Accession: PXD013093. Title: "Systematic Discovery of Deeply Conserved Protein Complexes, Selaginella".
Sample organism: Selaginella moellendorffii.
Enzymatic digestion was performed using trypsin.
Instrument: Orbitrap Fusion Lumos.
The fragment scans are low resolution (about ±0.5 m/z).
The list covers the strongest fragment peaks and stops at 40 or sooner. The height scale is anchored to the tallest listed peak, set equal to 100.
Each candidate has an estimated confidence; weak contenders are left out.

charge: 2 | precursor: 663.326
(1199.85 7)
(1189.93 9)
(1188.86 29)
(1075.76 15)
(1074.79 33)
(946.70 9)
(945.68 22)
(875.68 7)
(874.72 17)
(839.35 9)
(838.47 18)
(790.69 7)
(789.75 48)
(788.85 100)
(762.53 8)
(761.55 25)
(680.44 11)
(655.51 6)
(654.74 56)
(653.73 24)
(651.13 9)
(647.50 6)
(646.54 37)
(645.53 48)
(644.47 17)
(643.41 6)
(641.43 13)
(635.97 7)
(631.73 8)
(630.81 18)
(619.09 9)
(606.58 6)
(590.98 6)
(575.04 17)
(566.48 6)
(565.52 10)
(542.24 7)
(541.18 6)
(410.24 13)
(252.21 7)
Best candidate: HNEAIDAELSAR
Estimated confidence: 99%
Backbone bonds with an ion: 7 of 11
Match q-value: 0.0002
Residues the ladder does not order: A7-S10, A11-R12
Labelled peaks:
  252.21 b2
  541.18 b10^2
  565.52 b5
  646.54 y6
  647.50 y6+i
  654.74 prec-18^2
  680.44 b6
  761.55 y7
  762.53 y7+i
  874.72 y8
  875.68 y8+i
  945.68 y9
  946.70 y9+i
  1074.79 y10
  1075.76 y10+i
  1188.86 y11
  1189.93 y11+i